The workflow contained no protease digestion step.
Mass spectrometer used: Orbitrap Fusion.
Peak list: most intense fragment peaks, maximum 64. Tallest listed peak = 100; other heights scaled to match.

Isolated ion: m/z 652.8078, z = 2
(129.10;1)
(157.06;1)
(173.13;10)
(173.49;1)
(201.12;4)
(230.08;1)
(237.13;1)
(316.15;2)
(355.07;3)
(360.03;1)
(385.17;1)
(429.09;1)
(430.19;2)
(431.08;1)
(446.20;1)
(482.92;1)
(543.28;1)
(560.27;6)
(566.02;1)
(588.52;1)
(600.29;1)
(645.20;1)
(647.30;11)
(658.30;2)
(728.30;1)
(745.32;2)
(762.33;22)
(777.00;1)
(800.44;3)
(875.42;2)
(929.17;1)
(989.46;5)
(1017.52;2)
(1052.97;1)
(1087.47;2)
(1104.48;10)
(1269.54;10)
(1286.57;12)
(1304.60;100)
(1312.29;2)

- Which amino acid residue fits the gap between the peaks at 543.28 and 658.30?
  Here the gap is 115.02, a match for aspartate (D) with its residue mass of 115.03.

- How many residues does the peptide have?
  12 residues long.

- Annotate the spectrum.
  173.13: a2
201.12: b2
316.15: b3
430.19: b4
446.20: y4-NH3
543.28: b5
560.27: y5
600.29: b11^2+
647.30: y6
658.30: b6
728.30: b7-NH3
745.32: b7
762.33: y7
875.42: y8
989.46: y9
1104.48: y10
1304.60: parent

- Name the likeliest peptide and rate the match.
  SLDNLDSPRSNS 99%

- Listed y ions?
  y5, y6, y7, y8, y9 and y10.